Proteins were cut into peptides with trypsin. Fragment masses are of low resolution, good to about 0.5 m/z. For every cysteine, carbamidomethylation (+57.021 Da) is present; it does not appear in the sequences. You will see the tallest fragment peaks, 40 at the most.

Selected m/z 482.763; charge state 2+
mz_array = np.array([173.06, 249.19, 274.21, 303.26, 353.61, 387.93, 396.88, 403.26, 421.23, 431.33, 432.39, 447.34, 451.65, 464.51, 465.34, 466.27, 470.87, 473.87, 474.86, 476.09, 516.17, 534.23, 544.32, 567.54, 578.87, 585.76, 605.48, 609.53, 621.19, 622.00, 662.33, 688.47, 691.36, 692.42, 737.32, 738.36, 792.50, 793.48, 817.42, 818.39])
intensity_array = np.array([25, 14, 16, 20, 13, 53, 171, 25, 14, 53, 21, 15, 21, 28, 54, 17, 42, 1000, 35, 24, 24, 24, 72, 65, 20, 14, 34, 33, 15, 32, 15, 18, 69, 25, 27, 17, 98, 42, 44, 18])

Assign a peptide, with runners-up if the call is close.
TATFIQQR (99%)

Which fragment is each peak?
173.06 [b2]; 303.26 [y2]; 396.88 [y6^2+]; 403.26 [b4-18]; 421.23 [b4]; 431.33 [y3]; 473.87 [precursor-18^2+]; 534.23 [b5]; 544.32 [y4]; 662.33 [b6]; 691.36 [y5]; 692.42 [y5 iso1]; 792.50 [y6]; 793.48 [y6 iso1]

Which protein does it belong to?
Rho GTPase-activating protein 5 (CGI_10028030, K1S493), residues 505 to 512 (other genes whose proteins hold it: 1).

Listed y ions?
y2, y3, y4, y5 and y6.

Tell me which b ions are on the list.
b2, b4, b5 and b6.

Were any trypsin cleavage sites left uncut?
None.